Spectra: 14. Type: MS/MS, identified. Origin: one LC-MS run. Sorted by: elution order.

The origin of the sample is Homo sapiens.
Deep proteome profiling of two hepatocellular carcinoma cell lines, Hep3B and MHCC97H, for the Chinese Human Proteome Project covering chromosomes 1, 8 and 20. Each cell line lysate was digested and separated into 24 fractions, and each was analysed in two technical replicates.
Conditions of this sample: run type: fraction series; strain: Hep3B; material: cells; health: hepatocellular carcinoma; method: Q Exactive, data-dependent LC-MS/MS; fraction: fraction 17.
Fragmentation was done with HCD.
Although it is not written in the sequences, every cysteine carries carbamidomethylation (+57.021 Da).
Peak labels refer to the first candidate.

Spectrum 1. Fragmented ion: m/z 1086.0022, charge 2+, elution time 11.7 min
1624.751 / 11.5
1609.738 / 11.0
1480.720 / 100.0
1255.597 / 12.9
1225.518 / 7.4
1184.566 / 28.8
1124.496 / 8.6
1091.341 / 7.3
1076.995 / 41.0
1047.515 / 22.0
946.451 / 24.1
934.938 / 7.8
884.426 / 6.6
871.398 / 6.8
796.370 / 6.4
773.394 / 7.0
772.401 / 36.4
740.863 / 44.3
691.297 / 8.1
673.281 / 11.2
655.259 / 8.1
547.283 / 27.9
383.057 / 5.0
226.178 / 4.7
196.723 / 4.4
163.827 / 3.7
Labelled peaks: y5 547.283; y7 772.401; y9 946.451; y10 1047.515; y11 1184.566; y12 1255.597; y15 1480.720; y15^2+ 740.863; y16 1609.738; y18^2+ 884.426; y19^2+ 934.938; b7 691.297; b12 1124.496; b17 1624.751; y16-H2O^2+ 796.370; b7-H2O 673.281; prec-H2O^2+ 1076.995
Peptide matches:
- SSQTGTEPGAAHTSSPQPSTSR (fairly confident)
Residues the ladder does not order: S1-Q3, G5-T6, P8-A10, P16-Q17, P18-R22

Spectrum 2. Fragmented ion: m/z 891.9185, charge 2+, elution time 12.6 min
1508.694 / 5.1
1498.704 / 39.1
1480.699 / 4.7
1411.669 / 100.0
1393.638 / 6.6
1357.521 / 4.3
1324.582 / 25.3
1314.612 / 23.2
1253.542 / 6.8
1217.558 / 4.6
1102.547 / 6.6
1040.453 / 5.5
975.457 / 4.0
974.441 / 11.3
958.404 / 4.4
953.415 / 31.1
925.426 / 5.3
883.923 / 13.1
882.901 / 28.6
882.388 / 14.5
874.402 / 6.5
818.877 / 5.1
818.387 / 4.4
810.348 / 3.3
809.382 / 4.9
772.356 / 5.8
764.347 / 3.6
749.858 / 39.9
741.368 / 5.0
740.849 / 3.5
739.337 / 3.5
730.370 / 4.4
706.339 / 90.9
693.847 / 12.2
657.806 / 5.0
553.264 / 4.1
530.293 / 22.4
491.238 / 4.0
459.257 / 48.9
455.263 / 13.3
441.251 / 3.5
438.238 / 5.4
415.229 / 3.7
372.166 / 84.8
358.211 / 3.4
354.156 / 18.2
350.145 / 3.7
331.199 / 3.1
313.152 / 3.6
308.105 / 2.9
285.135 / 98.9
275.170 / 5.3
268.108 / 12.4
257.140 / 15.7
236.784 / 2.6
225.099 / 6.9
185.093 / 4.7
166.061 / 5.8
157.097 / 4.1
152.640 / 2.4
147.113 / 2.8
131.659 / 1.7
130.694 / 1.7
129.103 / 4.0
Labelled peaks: y1 147.113; y2 275.170; y4 459.257; y5 530.293; y7 730.370; y9 974.441; y10 1102.547; y11 1217.558; y12 1314.612; y12^2+ 657.806; y13 1411.669; y13^2+ 706.339; y14 1498.704; y14^2+ 749.858; y15^2+ 818.387; b2 285.135; b3 372.166; b7 809.382; b11 1253.542; b12 1324.582; b14 1508.694; b15^2+ 818.877; y1-H2O 129.103; y4-H2O 441.251; y13-H2O 1393.638; y14-H2O 1480.699; y14-H2O^2+ 740.849; b3-H2O 354.156; b15-NH3^2+ 810.348; a2 257.140; prec-H2O^2+ 882.901; SP-CO internal 157.097; SP internal 185.093; HS internal 225.099; PSQ internal 313.152; PPDKD internal 553.264
Peptide matches:
- FHSPPDKDEAEAPSQK (confident)
Residues the ladder does not order: D8-E9, A10-E11, P13-S14

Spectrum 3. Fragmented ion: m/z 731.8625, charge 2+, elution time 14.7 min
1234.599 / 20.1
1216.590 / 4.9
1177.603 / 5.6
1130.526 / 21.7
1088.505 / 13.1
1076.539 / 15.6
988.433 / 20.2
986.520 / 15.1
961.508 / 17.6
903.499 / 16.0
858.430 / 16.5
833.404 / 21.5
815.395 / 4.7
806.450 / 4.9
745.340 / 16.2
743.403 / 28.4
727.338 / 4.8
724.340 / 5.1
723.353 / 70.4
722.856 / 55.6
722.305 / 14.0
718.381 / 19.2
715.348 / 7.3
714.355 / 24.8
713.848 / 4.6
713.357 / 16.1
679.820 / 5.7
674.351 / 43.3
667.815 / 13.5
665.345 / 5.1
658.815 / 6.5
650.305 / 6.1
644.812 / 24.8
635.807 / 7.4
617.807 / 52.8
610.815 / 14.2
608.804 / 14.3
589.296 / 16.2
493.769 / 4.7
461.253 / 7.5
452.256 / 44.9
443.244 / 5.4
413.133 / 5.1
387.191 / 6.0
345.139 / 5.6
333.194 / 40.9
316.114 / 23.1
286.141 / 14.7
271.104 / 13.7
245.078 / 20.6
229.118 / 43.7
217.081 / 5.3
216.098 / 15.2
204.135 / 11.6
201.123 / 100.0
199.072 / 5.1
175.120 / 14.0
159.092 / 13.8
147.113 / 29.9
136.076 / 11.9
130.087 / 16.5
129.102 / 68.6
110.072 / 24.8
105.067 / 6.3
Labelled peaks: y1 147.113; y2 333.194; y3 461.253; y5 718.381; y6 833.404; y7 961.508; y8 1076.539; y9 1177.603; y9^2+ 589.296; y10 1234.599; y10^2+ 617.807; y11^2+ 674.351; b2 229.118; b3 286.141; b4 387.191; b7 745.340; b10 1130.526; b11^2+ 658.815; y1-H2O 129.102; y1-NH3 130.087; y6-H2O 815.395; y10-H2O 1216.590; y10-H2O^2+ 608.804; y11-H2O^2+ 665.345; b7-H2O 727.338; b11-NH3^2+ 650.305; a2 201.123; prec-H2O^2+ 722.856; prec-NH3^2+ 723.353; TD-H2O internal 199.072; TD internal 217.081; immonium W 159.092
Peptide matches:
- DLGTDKDKEQWK (confident)
Residues the ladder does not order: K8-E9

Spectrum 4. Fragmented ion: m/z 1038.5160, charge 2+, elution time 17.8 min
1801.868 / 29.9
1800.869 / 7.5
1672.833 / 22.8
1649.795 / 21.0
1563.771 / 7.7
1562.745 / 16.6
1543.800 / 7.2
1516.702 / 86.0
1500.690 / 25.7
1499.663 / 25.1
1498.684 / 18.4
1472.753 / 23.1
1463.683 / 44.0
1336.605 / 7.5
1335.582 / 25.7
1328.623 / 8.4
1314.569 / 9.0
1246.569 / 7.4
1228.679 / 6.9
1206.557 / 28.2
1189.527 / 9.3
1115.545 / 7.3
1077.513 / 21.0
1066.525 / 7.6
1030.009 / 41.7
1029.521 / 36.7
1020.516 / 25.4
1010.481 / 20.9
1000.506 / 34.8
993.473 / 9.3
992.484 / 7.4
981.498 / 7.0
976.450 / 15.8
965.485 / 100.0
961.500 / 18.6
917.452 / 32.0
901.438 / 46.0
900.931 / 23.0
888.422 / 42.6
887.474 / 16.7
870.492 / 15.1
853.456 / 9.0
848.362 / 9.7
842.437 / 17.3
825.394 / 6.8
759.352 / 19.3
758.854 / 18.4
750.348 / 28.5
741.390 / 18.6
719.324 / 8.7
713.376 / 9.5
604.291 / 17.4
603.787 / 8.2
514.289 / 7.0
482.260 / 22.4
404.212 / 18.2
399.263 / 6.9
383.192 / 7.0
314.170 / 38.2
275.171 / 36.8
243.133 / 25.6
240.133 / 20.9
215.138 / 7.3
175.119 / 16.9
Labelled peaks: y2 275.171; y3 404.212; y5 604.291; y6 719.324; y7 848.362; y8 976.450; y9 1077.513; y10 1206.557; y10^2+ 603.787; y11 1335.582; y12 1463.683; y13 1562.745; y14 1649.795; y14^2+ 825.394; y16^2+ 917.452; b2 243.133; b3 314.170; b5 514.289; b8 870.492; b11 1228.679; b13 1472.753; b14 1543.800; b15 1672.833; b16 1801.868; b16^2+ 901.438; b17^2+ 965.485; y10-NH3 1189.527; b8-NH3 853.456; a2 215.138; prec-H2O^2+ 1029.521; prec-NH3^2+ 1030.009
Peptide matches:
- LEALSVKEETKEDAEEKQ (confident)
Residues the ladder does not order: L1-E2

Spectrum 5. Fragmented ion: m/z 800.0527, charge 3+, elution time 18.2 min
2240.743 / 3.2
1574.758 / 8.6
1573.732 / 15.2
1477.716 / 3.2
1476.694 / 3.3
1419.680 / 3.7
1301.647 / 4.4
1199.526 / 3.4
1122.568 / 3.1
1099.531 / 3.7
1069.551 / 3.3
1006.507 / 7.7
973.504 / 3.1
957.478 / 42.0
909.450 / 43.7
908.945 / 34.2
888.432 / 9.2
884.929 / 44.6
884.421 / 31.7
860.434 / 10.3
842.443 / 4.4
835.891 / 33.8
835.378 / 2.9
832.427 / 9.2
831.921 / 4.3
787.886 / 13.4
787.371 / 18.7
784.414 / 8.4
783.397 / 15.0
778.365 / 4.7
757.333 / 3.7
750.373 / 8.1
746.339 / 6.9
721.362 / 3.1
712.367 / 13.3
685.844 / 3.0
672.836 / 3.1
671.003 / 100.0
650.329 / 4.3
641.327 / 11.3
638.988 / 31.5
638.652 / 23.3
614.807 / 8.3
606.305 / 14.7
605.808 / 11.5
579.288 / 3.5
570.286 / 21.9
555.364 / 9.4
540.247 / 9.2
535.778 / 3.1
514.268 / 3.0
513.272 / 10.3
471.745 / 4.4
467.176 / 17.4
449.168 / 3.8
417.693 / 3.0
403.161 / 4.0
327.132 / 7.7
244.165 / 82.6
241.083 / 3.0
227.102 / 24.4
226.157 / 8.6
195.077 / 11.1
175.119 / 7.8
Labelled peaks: y2 244.165; y5 513.272; y6 570.286; y7 641.327; y8 712.367; y9 783.397; y17^2+ 831.921; y18^2+ 860.434; y19^2+ 908.945; y20^2+ 957.478; y21^3+ 671.003; y2-H2O 226.157; y15-H2O 1419.680; b2-NH3 241.083; b4-NH3 467.176; b10-NH3 1099.531; GPGD internal 327.132; y17^2+ 13C 832.427; y19^2+ 13C 909.450
Peptide matches:
- QEEPPPGPQRPDQSAAAAGPGDPK at M+1 (fairly confident)
Residues the ladder does not order: Q1-E3, P8-A15, P20-D22, P23-K24

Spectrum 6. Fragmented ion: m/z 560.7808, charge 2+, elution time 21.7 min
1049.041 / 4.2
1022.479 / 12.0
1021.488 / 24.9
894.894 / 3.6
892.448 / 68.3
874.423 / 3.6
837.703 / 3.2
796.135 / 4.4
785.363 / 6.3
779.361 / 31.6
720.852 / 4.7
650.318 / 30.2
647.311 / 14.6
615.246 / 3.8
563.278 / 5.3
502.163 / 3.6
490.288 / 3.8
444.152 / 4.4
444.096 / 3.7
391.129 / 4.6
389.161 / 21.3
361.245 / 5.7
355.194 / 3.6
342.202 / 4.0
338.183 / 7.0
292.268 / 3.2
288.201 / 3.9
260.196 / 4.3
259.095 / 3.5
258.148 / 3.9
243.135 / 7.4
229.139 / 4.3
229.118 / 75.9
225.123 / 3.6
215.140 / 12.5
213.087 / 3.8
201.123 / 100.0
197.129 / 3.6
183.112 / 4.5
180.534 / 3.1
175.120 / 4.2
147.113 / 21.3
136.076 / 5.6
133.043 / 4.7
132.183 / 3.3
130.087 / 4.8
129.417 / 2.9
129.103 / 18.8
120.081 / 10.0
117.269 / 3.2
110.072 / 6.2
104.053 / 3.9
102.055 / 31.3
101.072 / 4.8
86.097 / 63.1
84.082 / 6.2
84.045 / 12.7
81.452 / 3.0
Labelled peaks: y1 147.113; y2 260.196; y3 361.245; y4 490.288; y5 650.318; y6 779.361; y7 892.448; y8 1021.488; b2 229.118; b3 342.202; y1-H2O 129.103; y1-NH3 130.087; a2 201.123; TI-H2O internal 197.129; TI internal 215.140; EL-H2O internal 225.123; EL internal 243.135; CET internal 391.129; immonium E-H2O 84.045; immonium K-NH3 84.082; immonium L/I 86.097; immonium E 102.055; immonium C(cam) 133.043
Peptide matches:
- VELECETIK (confident)
Residues the ladder does not order: none

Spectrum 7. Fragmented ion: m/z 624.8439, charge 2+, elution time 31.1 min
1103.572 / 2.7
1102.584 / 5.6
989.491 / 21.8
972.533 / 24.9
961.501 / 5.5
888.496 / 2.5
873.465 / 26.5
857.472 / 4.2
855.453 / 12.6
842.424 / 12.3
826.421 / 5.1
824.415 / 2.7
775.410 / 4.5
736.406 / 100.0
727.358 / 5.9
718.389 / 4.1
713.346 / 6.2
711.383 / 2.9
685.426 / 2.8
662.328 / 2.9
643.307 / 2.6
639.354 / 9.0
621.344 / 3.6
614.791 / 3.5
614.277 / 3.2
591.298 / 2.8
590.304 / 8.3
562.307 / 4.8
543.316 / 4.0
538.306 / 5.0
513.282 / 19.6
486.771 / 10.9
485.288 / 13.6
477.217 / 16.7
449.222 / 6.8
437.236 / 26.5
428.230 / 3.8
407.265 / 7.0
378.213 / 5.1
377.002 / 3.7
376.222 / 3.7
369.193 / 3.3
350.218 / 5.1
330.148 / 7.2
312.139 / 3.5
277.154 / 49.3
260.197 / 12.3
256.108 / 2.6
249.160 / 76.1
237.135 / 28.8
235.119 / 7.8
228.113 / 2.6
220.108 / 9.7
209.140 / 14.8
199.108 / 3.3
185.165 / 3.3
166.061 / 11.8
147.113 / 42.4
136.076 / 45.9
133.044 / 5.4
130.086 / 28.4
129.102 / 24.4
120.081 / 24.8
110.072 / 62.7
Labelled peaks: y1 147.113; y2 260.197; y3 407.265; y4 538.306; y5 639.354; y6 736.406; y7 873.465; y7^2+ 437.236; y8 972.533; y8^2+ 486.771; y9^2+ 543.316; b2 277.154; b3 376.222; b4 513.282; b6 711.383; b7 842.424; b8 989.491; b9 1102.584; y1-H2O 129.102; y1-NH3 130.086; y5-H2O 621.344; y6-H2O 718.389; y7-H2O 855.453; y7-H2O^2+ 428.230; b7-H2O 824.415; a2 249.160; a4 485.288; a8 961.501; PT internal 199.108; VH-CO internal 209.140; HP internal 235.119; VH internal 237.135; PTM-H2O internal 312.139; PTM internal 330.148; IVH internal 350.218; PTMF internal 477.217; PTMFI internal 590.304; immonium H 110.072; immonium F 120.081; immonium Y 136.076
Peptide matches:
- YIVHPTMFIK (confident)
Residues the ladder does not order: none

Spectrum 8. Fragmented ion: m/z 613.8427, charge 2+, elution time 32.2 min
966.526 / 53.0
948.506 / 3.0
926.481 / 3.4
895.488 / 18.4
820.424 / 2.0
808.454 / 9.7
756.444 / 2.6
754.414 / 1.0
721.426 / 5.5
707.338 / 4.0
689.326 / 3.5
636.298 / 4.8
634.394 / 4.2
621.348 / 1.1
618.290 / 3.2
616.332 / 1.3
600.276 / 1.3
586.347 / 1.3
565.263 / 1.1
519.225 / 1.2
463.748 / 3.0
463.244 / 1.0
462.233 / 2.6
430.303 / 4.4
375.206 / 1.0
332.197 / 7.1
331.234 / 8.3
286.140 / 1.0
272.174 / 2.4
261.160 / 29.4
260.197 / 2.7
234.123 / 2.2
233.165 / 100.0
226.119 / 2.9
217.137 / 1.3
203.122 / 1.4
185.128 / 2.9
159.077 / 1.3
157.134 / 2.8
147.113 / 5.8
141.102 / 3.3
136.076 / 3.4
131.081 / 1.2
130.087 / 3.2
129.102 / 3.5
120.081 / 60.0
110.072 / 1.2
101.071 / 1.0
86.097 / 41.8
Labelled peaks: y1 147.113; y2 260.197; y3 331.234; y4 430.303; y6 634.394; y7 721.426; y8 808.454; y9 895.488; y10 966.526; b2 261.160; b3 332.197; y1-H2O 129.102; y1-NH3 130.087; a2 233.165; AS-CO internal 131.081; IA-CO internal 157.134; AS internal 159.077; IA internal 185.128; GFVA internal 375.206; immonium L/I 86.097; immonium F 120.081
Peptide matches:
- FIASSSGFVAIK (confident)
Residues the ladder does not order: F1-I2, G7-F8

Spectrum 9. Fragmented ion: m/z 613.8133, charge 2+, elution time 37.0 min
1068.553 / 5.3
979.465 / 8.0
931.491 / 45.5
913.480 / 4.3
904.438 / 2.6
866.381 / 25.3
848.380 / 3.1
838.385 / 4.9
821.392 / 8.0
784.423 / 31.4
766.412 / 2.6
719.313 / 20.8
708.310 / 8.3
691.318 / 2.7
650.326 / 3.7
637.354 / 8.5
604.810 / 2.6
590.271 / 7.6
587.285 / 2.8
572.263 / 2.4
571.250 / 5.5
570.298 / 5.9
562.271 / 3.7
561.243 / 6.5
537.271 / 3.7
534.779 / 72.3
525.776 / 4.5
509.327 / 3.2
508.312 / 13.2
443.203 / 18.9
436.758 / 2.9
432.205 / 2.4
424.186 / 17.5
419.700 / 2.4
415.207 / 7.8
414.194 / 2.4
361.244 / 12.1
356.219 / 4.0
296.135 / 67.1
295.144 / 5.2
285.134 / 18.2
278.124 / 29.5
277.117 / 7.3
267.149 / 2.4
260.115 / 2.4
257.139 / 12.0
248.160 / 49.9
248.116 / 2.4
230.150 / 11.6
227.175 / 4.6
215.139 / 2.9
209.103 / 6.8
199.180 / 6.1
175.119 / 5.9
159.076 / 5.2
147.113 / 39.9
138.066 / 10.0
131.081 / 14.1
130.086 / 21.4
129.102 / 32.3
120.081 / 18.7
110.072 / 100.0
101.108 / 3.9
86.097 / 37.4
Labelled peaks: y1 147.113; y2 248.160; y3 361.244; y4 508.312; y5 637.354; y6 784.423; y7 931.491; y8 1068.553; y8^2+ 534.779; y9^2+ 570.298; b2 159.076; b3 296.135; b4 443.203; b5 590.271; b6 719.313; b7 866.381; b8 979.465; y1-H2O 129.102; y1-NH3 130.086; y2-H2O 230.150; y6-H2O 766.412; y7-H2O 913.480; y8-H2O^2+ 525.776; b3-H2O 278.124; b5-H2O 572.263; a2 131.081; a4 415.207; a6 691.318; a7 838.385; prec-H2O^2+ 604.810; AH internal 209.103; LT internal 215.139; HF-CO internal 257.139; FF-CO internal 267.149; FE internal 277.117; HF internal 285.134; FF internal 295.144; FFE internal 424.186; HFF internal 432.205; FEFL internal 537.271; HFFE internal 561.243; immonium L/I 86.097; immonium K 101.108; immonium H 110.072; immonium F 120.081
Peptide matches:
- SAHFFEFLTK (confident)
Residues the ladder does not order: none

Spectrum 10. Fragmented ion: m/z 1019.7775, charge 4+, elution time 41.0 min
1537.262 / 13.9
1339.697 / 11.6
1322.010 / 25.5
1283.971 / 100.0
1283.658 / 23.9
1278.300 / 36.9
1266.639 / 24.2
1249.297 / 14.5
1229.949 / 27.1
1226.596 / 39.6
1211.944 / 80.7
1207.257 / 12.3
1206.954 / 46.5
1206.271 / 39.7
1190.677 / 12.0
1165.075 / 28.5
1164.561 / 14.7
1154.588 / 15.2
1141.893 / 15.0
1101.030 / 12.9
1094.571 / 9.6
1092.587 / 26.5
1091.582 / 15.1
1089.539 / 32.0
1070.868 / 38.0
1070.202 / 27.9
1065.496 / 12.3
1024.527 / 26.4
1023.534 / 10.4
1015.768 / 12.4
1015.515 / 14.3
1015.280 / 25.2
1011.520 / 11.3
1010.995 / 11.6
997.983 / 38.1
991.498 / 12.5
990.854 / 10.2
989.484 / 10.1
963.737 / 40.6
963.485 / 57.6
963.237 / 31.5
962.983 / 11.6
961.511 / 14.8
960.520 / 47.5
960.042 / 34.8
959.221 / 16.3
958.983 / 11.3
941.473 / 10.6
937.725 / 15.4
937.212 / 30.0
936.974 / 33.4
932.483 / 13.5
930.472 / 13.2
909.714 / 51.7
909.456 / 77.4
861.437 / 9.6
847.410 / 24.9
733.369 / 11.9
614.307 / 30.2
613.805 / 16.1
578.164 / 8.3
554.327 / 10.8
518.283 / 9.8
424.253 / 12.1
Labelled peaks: y4 518.283; y6 733.369; y7 847.410; y9 1089.539; y10 1226.596; y10^2+ 613.805; y11 1339.697; y19^2+ 1164.561; y26^3+ 1024.527; y27^3+ 1070.202; y29^3+ 1141.893; y31^3+ 1211.944; y33^3+ 1283.658; y33^4+ 962.983; b4-H2O 424.253; b23-H2O^2+ 1266.639; prec-NH3^4+ 1015.280; y10^2+ 13C 614.307; y33^4+ 13C 963.237; y33^4+ 13C2 963.485; y33^4+ 13C3 963.737
Peptide matches:
- LLSQPISQHGQLANFLQAHEHLSWLHEINSQELEK at M+1 (fairly confident)
Residues the ladder does not order: S3-Q4, P5-I6, S7-Q8, G10-L16, Q17-W24, E27-I28, S30-Q31, E32-K35

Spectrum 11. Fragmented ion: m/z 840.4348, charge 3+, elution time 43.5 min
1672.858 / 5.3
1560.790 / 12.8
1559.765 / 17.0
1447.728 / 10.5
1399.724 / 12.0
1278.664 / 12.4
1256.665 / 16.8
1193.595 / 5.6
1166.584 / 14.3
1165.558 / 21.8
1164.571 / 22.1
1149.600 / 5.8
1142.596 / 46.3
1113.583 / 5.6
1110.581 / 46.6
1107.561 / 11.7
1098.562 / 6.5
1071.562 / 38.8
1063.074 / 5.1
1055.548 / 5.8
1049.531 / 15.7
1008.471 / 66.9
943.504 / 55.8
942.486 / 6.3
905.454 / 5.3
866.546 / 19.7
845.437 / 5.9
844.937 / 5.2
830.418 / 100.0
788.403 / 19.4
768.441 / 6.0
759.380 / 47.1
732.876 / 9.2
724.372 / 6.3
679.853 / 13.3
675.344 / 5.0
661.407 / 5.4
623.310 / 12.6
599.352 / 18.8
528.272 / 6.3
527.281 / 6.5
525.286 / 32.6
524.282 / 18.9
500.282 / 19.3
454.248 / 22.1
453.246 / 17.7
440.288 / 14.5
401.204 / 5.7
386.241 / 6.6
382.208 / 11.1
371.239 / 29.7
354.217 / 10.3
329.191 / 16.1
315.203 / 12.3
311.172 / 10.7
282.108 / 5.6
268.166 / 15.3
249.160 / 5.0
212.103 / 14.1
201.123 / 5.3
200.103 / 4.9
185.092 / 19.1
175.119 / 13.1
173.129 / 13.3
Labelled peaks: y1 175.119; y3 371.239; y4 500.282; y5 599.352; y6 759.380; y7 830.418; y8 943.504; y9 1071.562; y10 1142.596; y13 1399.724; y14 1559.765; y15 1672.858; y16^2+ 905.454; y20^2+ 1110.581; b2 185.092; b14 1447.728; b14^2+ 724.372; b15^2+ 788.403; b16^2+ 844.937; y3-NH3 354.217; y9-H2O^2+ 527.281; b3-NH3 282.108; b12-H2O^2+ 623.310; b13-H2O^2+ 679.853; SL-CO internal 173.129; AQ internal 200.103; SL internal 201.123; PN internal 212.103; PSLLHL internal 661.407; b16^2+ 13C 845.437
Peptide matches:
- SPNPSLLHLCGSLAQLACVEPVR at M+1 (fairly confident)
Residues the ladder does not order: S1-P2, P4-L7, G11-L13, P21-V22

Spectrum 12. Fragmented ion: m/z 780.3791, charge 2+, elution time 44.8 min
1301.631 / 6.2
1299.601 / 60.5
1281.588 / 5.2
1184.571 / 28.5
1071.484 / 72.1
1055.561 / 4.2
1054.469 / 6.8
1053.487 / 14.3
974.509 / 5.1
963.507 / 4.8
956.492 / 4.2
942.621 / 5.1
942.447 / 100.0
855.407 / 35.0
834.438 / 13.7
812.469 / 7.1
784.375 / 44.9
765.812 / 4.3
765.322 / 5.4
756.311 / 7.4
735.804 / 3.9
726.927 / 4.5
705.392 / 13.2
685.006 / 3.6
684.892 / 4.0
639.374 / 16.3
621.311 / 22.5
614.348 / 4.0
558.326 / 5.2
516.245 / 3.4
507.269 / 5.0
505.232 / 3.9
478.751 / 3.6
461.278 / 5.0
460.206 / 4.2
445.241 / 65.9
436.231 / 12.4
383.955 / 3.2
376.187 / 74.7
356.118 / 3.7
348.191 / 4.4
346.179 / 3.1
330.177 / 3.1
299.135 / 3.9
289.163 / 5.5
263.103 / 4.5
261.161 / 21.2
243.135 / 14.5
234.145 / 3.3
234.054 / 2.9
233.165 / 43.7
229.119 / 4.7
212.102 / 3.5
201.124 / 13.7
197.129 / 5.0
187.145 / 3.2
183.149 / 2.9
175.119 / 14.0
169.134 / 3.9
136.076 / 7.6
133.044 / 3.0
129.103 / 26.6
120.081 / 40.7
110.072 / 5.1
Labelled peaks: y1 175.119; y2 289.163; y3 436.231; y4 507.269; y5 621.311; y6 784.375; y7 855.407; y8 942.447; y9 1071.484; y10 1184.571; y11 1299.601; b2 261.161; b3 376.187; b9 1053.487; y9-NH3 1054.469; y11-H2O 1281.588; a2 233.165; a3 348.191; DL-CO internal 201.124; DL internal 229.119; LE internal 243.135; FD internal 263.103; FDLE internal 505.232; immonium F 120.081; immonium Y 136.076
Peptide matches:
- LFDLESAYNAFNR (confident)
Residues the ladder does not order: L1-F2
Likely co-fragmented peptide: KLDSLGLCSVSCALEFIPNSK (3+), giving y2 234.145; y4 445.241; y5 558.326; b6 614.348; y6 705.392; y7 834.438

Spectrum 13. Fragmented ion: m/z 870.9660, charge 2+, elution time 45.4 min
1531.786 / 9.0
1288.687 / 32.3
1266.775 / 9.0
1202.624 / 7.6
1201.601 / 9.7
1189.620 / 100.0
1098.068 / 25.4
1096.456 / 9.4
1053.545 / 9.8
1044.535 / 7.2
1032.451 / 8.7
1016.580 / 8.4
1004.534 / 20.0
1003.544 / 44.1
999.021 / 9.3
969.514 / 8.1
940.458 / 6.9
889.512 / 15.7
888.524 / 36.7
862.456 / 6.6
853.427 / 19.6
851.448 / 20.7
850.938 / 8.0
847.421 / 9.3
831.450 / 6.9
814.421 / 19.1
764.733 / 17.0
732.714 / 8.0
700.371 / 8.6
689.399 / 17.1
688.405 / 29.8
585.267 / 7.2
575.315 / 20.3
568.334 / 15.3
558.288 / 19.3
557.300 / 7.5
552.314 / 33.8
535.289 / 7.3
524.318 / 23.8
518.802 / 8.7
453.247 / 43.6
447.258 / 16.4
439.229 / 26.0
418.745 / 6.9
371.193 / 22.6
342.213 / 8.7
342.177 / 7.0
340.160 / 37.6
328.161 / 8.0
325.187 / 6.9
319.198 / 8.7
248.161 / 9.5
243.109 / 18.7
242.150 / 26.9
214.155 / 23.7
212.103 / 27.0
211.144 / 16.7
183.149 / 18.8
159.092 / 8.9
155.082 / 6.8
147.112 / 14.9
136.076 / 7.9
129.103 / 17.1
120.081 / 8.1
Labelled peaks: y1 147.112; y2 248.161; y3 319.198; y4 447.258; y5 575.315; y6 688.405; y8 888.524; y9 1003.544; y10 1189.620; y11 1288.687; y14^2+ 814.421; b2 211.144; b3 325.187; b4 453.247; b5 552.314; b7 853.427; b8 940.458; b9 1053.545; y1-H2O 129.103; y5-H2O 557.300; y5-NH3 558.288; y12-NH3^2+ 700.371; b5-NH3 535.289; a2 183.149; a5 524.318; prec-NH3^2+ 862.456; PN internal 212.103; IQ-CO internal 214.155; IQ internal 242.150; NQ internal 243.109; QQA internal 328.161; PNQ internal 340.160; NQV internal 342.177; PNQV internal 439.229; immonium W 159.092
Peptide matches:
- LPNQVWDSIIQQATK (confident)
Residues the ladder does not order: none

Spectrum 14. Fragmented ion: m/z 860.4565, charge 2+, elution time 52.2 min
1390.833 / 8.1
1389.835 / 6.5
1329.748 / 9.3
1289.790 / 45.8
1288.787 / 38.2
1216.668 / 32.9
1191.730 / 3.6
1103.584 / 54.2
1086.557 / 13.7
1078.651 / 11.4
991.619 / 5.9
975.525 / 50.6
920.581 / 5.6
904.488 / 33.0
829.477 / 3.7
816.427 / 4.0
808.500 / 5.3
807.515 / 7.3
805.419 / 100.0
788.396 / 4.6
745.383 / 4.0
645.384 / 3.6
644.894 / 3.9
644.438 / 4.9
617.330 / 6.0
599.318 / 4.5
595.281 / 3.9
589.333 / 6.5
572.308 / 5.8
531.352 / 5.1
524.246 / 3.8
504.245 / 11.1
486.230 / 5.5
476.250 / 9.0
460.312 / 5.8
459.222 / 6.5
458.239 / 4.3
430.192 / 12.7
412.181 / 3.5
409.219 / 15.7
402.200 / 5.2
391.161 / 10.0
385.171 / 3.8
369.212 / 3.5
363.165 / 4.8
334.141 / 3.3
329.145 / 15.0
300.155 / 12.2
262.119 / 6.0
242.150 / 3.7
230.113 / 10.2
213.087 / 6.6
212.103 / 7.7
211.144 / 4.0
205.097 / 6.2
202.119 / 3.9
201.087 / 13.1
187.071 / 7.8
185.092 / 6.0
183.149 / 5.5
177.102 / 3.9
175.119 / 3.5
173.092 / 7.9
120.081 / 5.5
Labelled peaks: y1 175.119; y3 409.219; y4 524.246; y5 595.281; y7 805.419; y8 904.488; y9 975.525; y10 1103.584; y11 1216.668; y12 1329.748; b2 205.097; b3 262.119; b4 391.161; b5 504.245; b6 617.330; b7 745.383; b8 816.427; y7-NH3 788.396; y10-NH3 1086.557; b5-H2O 486.230; b6-H2O 599.318; a2 177.102; a4 363.165; a5 476.250; a6 589.333; PL-CO internal 183.149; GE internal 187.071; PL internal 211.144; LQ internal 242.150; GEL internal 300.155; FGE internal 334.141; immonium F 120.081
Peptide matches:
- GFGELLQAVPLADSFR (confident)
Residues the ladder does not order: G1-F2, P10-L11, S14-F15